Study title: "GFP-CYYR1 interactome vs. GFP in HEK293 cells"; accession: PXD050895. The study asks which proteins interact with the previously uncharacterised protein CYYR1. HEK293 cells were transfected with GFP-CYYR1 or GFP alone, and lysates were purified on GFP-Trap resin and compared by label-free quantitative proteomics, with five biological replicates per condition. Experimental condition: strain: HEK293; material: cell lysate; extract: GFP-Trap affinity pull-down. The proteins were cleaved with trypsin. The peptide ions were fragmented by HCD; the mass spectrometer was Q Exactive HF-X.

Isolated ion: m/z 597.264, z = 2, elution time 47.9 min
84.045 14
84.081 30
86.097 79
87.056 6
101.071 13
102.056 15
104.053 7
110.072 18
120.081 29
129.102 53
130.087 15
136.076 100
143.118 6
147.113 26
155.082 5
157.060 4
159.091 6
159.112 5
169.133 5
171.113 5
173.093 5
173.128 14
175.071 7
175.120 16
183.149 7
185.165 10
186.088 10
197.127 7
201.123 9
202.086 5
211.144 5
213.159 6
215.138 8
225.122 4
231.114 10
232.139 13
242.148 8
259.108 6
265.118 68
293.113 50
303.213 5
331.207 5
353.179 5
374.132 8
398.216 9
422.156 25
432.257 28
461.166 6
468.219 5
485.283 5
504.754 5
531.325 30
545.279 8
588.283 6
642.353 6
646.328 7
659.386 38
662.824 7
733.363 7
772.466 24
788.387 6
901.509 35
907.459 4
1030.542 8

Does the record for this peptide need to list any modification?
Yes, the peptide carries cyclisation to pyroglutamate on the N-terminus.

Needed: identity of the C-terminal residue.
K, lysine.

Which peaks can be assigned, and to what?
* 147.113 = y1
* 398.216 = y4
* 545.279 = y5
* 646.328 = y6
* 733.363 = y7
* 468.219 = y9(2+)
* 259.108 = b2
* 374.132 = b3
* 461.166 = b4
* 129.102 = y1-H2O
* 130.087 = y1-NH3
* 84.045 = a1
* 231.114 = a2
* 84.081 = immonium K-NH3
* 101.071 = immonium Q
* 110.072 = immonium H
* 120.081 = immonium F

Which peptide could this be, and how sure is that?
[-17.0265]-QFDSSTFGGHK
Conf.: confident, 99%
Likely co-fragmented peptide: YEELQVTVGR (2+, m/z 597.31): y1 175.120, y2 232.139, b2 293.113, y3 331.207, b3 422.156, y4 432.257, y5 531.325, y6 659.386, y7 772.466, y8 901.509